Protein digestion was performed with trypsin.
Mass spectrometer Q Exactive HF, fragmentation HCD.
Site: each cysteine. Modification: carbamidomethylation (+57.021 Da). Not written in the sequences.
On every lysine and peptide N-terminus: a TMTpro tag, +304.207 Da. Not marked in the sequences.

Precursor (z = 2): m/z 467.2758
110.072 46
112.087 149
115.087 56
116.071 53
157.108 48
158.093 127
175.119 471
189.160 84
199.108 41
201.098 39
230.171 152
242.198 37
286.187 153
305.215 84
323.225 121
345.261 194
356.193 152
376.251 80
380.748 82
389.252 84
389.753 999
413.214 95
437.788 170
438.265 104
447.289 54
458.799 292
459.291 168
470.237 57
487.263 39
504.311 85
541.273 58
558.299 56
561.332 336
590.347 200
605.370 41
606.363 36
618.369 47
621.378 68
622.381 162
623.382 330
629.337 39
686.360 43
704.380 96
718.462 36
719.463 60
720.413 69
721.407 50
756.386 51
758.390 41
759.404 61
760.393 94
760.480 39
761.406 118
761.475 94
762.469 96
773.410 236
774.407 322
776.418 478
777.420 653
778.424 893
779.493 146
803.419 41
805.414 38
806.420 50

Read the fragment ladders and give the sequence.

The precursor ion at m/z 467.2758 carries charge 2+, so its neutral mass is 932.537 Da.

y ions in order from the C-terminus, measured from water plus a proton (19.018):
y1 175.119: +156.101 = R
y(n) 487.263: +312.144 = an unresolved gap
y(n) 558.299: +71.036 = A
The whole peptide (MH+) lies 375.25 above the last y ion, matching A with the terminal +304.21

Reading the b ions from the N-terminus, with a proton (1.007) as the start:
b1 376.251: +375.244 = A with the terminal +304.21
b2 447.289: +71.038 = A
b3 504.311: +57.022 = G
b4 561.332: +57.021 = G
(MH+ - H2O) less the final b ion: 354.20 = an unresolved gap

Across the two ladders, b 561.332 to the complement of y 175.119: 198.10 = possibly P + T

These singly charged ions give only part of the sequence: AAGG(198.10 Da)R.

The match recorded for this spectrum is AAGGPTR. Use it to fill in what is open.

198.10: PT, 198.100 by calculation
Its calculated mass is 932.536 Da, and the precursor gives 932.537.

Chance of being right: 99%
Annotation: imm. R-NH3 at 112.087 | y1-H2O at 157.108 | y1-NH3 at 158.093 | y1 at 175.119 | whole tag at 305.215 | y3-NH3 at 356.193 | b1 at 376.251 | y4-NH3 at 413.214 | b2 at 447.289 | y5-NH3 at 470.237 | y5 at 487.263 | b3 at 504.311 | y6-NH3 at 541.273 | y6 at 558.299 | b4 at 561.332